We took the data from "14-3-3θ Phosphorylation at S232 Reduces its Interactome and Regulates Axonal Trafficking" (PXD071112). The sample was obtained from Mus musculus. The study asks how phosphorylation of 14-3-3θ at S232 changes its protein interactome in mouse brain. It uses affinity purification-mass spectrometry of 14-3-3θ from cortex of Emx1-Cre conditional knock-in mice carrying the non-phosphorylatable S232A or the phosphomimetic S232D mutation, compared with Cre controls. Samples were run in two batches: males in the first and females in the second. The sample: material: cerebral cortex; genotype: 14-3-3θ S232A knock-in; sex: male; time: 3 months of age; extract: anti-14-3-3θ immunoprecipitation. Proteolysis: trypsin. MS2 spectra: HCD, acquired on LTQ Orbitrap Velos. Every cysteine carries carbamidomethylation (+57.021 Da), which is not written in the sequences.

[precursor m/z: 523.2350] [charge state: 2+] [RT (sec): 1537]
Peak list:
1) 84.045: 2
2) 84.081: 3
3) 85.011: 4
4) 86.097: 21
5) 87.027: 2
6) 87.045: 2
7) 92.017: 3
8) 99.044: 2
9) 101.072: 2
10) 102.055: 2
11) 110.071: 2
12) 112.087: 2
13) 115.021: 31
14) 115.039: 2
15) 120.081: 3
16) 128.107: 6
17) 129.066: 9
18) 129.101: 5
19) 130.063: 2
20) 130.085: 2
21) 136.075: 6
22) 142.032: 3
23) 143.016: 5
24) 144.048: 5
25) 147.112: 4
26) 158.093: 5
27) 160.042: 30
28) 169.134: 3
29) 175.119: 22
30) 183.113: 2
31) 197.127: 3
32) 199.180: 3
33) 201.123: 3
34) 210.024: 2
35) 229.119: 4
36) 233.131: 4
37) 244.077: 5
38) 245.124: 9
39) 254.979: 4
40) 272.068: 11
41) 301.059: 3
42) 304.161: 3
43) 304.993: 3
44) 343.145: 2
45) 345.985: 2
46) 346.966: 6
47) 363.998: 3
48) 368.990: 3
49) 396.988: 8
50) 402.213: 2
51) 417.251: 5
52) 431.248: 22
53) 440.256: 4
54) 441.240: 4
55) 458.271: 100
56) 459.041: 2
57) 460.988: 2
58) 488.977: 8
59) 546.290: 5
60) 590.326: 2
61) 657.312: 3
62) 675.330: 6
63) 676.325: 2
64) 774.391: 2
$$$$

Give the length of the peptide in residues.
8 amino acid residues.

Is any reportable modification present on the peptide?
Yes, as follows: cyclisation to pyroglutamate on the N-terminus.

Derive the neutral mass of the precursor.
It is 1044.455 Da, since (m/z − 1.00728) × 2 gives that value.

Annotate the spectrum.
| m/z | ion |
|---|---|
| 84.05 | a1 |
| 86.10 | imm L/I |
| 101.07 | imm Q |
| 102.06 | imm E |
| 112.09 | imm R-NH3 |
| 158.09 | y1-NH3 |
| 175.12 | y1 |
| 244.08 | a2 |
| 272.07 | b2 |
| 304.16 | y2 |
| 343.15 | a3 |
| 417.25 | y3 |
| 546.29 | y4 |
| 657.31 | y5-H2O |
| 675.33 | y5 |
| 774.39 | y6 |

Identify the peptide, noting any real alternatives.
[Gln->pyro-Glu]-QCVEEIER
Confidence: confident

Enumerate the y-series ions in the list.
y1, y2, y3, y4, y5 and y6.

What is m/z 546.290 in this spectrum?
The peak at m/z 546.290 is y4: the last 4 residues (EIER), charge 1+.

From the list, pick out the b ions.
b2.

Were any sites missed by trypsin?
Missed cleavages: none.